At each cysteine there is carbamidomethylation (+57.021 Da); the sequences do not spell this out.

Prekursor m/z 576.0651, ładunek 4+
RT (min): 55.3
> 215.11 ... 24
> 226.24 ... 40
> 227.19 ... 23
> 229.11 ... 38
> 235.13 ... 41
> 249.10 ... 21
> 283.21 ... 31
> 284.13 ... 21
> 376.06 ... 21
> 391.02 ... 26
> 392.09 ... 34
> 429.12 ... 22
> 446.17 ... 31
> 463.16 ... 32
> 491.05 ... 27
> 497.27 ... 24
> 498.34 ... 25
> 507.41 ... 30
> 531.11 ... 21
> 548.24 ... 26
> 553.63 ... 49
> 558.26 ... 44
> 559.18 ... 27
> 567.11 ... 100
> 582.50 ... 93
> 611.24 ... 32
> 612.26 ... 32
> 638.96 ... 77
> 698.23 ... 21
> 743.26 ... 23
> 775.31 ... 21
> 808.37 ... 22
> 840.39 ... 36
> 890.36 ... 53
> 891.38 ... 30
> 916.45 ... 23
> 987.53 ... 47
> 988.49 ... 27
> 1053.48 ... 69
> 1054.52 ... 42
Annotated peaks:
808.37	y6
582.50	y11^2
638.96	y12^2 +I
498.34	b5
698.23	b7 +EA
229.11	a2
Putative peptide: KQGALEAITIIGGAGLAHYFDR
Assignment confidence: 90%
Calculated monoisotopic mass: 2300.2277 Da
Protein match: Toxin YwqJ (ywqJ, P96722)
Protein positions: 384-405
Observed mass: 2300.231 Da

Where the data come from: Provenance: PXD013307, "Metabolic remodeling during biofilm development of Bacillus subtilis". organism=Bacillus subtilis subsp. subtilis NCIB 3610 = ATCC 6051 = DSM 10. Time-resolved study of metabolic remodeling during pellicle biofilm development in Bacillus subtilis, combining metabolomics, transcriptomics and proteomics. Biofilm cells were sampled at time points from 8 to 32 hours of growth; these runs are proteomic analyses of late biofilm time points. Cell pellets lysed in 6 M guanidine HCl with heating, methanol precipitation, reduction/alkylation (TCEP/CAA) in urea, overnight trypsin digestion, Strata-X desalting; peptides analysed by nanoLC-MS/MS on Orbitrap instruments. The sample: strain: NCIB 3610; material: pellicle biofilm cells; time: 28 h. Peptides were produced with trypsin as the protease. Fragmentation: HCD. The fragment scans are low resolution (about ±0.5 m/z).